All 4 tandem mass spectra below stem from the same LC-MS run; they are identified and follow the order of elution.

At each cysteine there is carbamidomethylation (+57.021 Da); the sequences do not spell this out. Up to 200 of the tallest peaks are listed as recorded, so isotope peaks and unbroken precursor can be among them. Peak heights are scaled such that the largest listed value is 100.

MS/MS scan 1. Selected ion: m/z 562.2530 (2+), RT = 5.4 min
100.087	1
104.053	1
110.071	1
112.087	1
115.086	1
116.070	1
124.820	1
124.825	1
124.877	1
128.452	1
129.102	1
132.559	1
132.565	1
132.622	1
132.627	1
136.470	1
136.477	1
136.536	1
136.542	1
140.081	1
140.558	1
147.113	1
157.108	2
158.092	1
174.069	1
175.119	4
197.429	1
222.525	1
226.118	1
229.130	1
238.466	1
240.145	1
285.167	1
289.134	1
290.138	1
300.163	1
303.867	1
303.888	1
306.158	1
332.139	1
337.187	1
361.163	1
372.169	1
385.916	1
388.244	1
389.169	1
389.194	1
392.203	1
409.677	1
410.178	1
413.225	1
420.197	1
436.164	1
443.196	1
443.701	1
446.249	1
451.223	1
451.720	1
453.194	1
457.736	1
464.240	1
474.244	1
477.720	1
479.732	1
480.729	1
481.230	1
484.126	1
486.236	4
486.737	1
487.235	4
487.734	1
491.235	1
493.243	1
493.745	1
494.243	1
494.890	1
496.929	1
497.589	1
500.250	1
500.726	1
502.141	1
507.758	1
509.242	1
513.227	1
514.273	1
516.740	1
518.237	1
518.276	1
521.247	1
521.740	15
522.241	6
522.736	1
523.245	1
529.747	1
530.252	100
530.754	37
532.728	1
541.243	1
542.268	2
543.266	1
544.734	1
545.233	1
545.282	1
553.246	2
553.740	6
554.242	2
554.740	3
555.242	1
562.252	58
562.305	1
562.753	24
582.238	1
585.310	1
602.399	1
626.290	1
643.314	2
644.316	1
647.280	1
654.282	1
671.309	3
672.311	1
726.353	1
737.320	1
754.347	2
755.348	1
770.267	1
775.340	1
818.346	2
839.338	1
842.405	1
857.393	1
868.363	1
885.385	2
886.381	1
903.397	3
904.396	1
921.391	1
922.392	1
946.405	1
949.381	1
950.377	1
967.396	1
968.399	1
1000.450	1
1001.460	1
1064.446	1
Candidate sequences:
1. RQQEEM(ox)MR, probability 90%
Modified residues: oxidation on M6
Calculated mass: 1122.4910 Da
Share of listed intensity explained: 81%
Organism: Homo sapiens
Neutral mass: 1122.491 Da
Annotated peaks:
y1	175.119
y2	306.158
y3	453.194
y4	582.238
y6	839.338
y7	967.396
b2	285.167
b3	413.225
b4	542.268
b5	671.309
b6	818.346
b6^2	409.677
b7	949.381
y1-H2O	157.108
y1-NH3	158.092
y2-NH3	289.134
y3-CH4SO	389.194
y3-NH3	436.164
y4-CH4SO	518.237
y5-CH4SO	647.280
y6-CH4SO	775.340
y7-CH4SO	903.397
b5-NH3	654.282
b6-CH4SO	754.347
b7-CH4SO	885.385
a4	514.273
a5	643.314
a7	921.391
p-CH4SO^2	530.252
p-H2O^2	553.246
p-NH3^2	553.740
p^2	562.252
imm. M	104.053
imm. R-NH3	112.087
y2-NH3+i	290.138
b6^2+i	410.178
p-CH4SO^2+i	530.754
b4+i	543.266
p-NH3^2+i	554.242
p-NH3^2+2i	554.740
p-NH3^2+3i	555.242
p^2+i	562.753
a5+i	644.316
b5+i	672.311
b6-CH4SO+i	755.348
b7-CH4SO+i	886.381
y7-CH4SO+i	904.396
a7+i	922.392
b7+i	950.377
y7+i	968.399

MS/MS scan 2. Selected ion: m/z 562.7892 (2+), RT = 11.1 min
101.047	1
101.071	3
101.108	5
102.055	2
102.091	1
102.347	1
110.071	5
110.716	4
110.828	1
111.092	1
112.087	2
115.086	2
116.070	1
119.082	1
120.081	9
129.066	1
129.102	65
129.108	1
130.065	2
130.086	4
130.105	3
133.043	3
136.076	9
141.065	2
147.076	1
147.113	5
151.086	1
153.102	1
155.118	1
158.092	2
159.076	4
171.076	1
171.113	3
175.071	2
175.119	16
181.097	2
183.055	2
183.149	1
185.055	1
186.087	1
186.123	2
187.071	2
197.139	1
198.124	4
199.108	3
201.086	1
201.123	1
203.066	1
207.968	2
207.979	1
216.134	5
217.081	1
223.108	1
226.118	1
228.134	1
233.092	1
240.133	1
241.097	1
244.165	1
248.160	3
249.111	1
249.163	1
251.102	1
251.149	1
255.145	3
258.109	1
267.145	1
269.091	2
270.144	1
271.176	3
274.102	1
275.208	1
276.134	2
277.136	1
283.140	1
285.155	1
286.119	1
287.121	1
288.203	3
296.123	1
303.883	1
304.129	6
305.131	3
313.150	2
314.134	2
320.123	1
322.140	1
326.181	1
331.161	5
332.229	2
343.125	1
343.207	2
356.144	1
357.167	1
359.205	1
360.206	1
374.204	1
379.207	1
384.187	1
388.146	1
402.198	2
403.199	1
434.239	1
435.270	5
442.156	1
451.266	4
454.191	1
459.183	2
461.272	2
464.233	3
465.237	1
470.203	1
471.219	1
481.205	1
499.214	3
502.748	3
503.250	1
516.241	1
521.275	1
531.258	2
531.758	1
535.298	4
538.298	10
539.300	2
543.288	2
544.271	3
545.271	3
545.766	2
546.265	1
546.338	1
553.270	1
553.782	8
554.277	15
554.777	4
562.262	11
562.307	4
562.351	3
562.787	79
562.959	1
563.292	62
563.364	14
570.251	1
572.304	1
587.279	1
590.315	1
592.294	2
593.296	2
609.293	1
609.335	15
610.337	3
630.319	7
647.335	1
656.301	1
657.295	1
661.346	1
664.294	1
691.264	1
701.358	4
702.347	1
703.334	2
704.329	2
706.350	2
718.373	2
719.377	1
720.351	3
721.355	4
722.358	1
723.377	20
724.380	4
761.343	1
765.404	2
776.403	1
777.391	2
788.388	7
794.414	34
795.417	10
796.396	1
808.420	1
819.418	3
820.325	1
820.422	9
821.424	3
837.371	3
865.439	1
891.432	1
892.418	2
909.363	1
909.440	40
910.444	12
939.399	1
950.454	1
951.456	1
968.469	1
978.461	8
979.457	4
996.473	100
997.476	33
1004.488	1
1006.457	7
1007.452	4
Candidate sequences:
1. KSDANASYLR, probability 99%
Modified residues: none
Calculated mass: 1123.5622 Da
Share of listed intensity explained: 65%
Organism: Homo sapiens
Neutral mass: 1123.564 Da
Annotated peaks:
y1	175.119
y2	288.203
y3	451.266
y4	538.298
y5	609.335
y6	723.377
y7	794.414
y8	909.440
y9	996.473
b2	216.134
b3	331.161
b4	402.198
b5	516.241
b6	587.279
b8	837.371
b9	950.454
y1-NH3	158.092
y2-NH3	271.176
y3-NH3	434.239
y4-NH3	521.275
y6-NH3	706.350
y7-H2O	776.403
y7-NH3	777.391
y8-H2O	891.432
y8-NH3	892.418
y9-H2O	978.461
b2-H2O	198.124
b2-NH3	199.108
b3-H2O	313.150
b3-NH3	314.134
b4-H2O	384.187
b5-NH3	499.214
b6-NH3	570.251
b7-H2O	656.301
a1	101.108
a4	374.204
p-H2O^2	553.782
p-NH3^2	554.277
p^2	562.787
int AS-H2O	141.065
int AS	159.076
int SD-CO	175.071
int SD-H2O	185.055
int AN	186.087
int DA	187.071
int SD	203.066
int SY-CO	223.108
int SY-H2O	233.092
int SY	251.102
int SDA	274.102
int ASY-H2O	304.129
int ASY	322.140
int SDAN	388.146
imm. R-NH3	112.087
imm. Y	136.076
int ASY-H2O+i	305.131
b4+i	403.199
y4+i	539.300
p-NH3^2+i	554.777
p^2+i	563.292
y5+i	610.337
y6+i	724.380
y7+i	795.417
y8+i	910.444
y9-H2O+i	979.457
y9+i	997.476

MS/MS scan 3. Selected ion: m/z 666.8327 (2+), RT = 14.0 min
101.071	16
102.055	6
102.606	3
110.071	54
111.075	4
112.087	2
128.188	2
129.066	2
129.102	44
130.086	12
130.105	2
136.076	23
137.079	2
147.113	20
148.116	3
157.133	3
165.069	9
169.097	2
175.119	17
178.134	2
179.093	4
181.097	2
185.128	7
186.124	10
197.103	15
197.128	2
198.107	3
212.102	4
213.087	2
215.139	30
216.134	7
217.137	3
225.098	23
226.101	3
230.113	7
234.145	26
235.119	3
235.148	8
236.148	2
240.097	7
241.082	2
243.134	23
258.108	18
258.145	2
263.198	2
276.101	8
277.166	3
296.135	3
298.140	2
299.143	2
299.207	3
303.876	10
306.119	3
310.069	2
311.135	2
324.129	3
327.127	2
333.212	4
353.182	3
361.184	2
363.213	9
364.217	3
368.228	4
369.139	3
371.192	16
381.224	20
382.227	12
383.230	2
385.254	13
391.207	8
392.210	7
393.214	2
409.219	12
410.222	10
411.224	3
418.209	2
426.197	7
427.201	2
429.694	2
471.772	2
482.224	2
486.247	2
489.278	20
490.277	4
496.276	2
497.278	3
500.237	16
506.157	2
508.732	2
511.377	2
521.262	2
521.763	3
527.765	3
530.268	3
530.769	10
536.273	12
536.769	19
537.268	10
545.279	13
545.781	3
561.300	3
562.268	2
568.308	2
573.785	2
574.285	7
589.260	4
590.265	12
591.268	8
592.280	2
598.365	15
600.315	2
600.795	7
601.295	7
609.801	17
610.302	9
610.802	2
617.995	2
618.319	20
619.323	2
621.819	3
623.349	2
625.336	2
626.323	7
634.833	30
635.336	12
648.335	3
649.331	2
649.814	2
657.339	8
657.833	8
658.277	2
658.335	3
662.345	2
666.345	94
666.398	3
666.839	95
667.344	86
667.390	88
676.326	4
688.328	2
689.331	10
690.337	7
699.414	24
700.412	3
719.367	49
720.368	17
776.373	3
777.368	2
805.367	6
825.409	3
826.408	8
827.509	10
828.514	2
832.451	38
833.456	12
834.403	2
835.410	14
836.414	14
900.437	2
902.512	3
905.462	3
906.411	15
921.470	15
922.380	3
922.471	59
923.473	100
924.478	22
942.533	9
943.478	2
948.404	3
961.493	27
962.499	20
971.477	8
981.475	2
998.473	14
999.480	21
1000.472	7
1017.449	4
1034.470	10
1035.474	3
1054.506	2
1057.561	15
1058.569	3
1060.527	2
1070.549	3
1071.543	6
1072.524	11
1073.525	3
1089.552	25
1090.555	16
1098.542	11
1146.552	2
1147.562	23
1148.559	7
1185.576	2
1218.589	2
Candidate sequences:
1. M(ox)QDDKTGGVPIR, probability 90%
Modified residues: oxidation on M1
Calculated mass: 1331.6503 Da
Share of listed intensity explained: 9%
Organism: Homo sapiens
Neutral mass: 1331.651 Da
Annotated peaks:
y1	175.119
y3	385.254
y6	598.365
y7	699.414
y8	827.509
y9	942.533
y9^2	471.772
y10	1057.561
b2	276.101
b4	506.157
b9	948.404
y3-NH3	368.228
b2-CH4SO	212.102
b3-CH4SO	327.127
p-CH4SO^2	634.833
imm. Q	101.071
imm. R-NH3	112.087
p-CH4SO^2+i	635.336
y7+i	700.412
y8+i	828.514
y10+i	1058.569
Further peaks fit a co-eluting peptide: IASHPAEQYVSK, charge 2, m/z 665.34; its peaks: y1 147.113, b2 185.128, y2 234.145, y3 333.212, b4 409.219, y4 496.276, b8 834.403, y8 921.470

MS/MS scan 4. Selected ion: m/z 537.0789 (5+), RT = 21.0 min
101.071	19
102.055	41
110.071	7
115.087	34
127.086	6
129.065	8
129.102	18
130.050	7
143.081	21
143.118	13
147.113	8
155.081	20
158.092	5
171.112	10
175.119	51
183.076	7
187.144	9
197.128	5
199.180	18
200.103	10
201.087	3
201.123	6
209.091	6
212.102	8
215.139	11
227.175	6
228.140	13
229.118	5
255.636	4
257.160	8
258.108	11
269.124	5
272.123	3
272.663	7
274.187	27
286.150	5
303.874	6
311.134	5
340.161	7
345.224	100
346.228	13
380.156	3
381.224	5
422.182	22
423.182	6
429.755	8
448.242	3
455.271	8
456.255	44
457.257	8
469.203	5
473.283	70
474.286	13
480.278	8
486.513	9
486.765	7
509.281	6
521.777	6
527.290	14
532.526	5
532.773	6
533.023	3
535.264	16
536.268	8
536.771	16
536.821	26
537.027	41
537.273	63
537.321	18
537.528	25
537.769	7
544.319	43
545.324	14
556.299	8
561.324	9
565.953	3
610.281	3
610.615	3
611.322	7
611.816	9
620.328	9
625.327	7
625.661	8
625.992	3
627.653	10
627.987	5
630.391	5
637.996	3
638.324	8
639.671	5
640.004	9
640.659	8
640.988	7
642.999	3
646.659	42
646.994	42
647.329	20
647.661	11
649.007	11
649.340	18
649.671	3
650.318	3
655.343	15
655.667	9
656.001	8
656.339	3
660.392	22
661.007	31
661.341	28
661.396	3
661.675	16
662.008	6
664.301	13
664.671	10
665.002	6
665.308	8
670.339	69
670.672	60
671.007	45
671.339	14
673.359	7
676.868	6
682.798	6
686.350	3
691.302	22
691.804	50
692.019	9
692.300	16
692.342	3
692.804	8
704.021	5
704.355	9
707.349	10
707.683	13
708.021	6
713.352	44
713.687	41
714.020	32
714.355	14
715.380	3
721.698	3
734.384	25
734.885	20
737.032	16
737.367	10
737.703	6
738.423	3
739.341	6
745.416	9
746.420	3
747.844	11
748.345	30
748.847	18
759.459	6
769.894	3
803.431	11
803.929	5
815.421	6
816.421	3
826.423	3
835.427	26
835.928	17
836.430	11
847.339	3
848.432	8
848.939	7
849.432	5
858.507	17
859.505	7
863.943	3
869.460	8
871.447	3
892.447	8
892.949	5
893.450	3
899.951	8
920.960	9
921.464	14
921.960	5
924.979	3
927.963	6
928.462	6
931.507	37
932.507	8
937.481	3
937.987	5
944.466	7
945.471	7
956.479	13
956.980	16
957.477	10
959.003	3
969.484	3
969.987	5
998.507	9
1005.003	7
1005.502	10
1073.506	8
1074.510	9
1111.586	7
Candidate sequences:
1. M(ox)TSPSRRPIPCKLEPGGGAEAQAVR, probability 90%
Modified residues: oxidation on M1
Calculated mass: 2680.3537 Da
Share of listed intensity explained: 42%
Organism: Homo sapiens
Neutral mass: 2680.358 Da
Annotated peaks:
y1	175.119
y2	274.187
y3	345.224
y4	473.283
y5	544.319
y5^2	272.663
y6	673.359
b9^2	521.777
b11^2	650.318
b14^2	835.427
b17^3	627.653
b18^2	969.484
b18^3	646.659
b19^2	1005.003
b19^3	670.339
b20^3	713.352
b21^3	737.032
y1-NH3	158.092
y2-NH3	257.160
y4-H2O	455.271
y4-NH3	456.255
y5-NH3	527.290
b3-CH4SO	272.123
b14-H2O^2	826.423
int PGG	212.102
int GAE	258.108
int PGGG	269.124
int PGGGA	340.161
int PGGGAE	469.203
imm. Q	101.071
imm. E	102.055
y3+i	346.228
y4-NH3+i	457.257
y4+i	474.286
y5+i	545.324
b17^3+i	627.987
b18^3+i	646.994
b18^3+2i	647.329
b18^3+3i	647.661
b19^3+i	670.672
b19^3+2i	671.007
b19^3+3i	671.339
b20^3+i	713.687
b20^3+2i	714.020
b20^3+3i	714.355
b21^3+i	737.367
b21^3+2i	737.703
b14^2+i	835.928
b14^2+2i	836.430
b18^2+i	969.987
b19^2+i	1005.502

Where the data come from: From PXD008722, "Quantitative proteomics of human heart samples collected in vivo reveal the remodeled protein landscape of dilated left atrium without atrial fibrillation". The sample analysed here came from Homo sapiens. Recorded for this sample: material: right atrium biopsy; clinical group: mitral valve regurgitation; fraction: 6. For digestion, trypsin was used. Instrument: Q Exactive, HCD.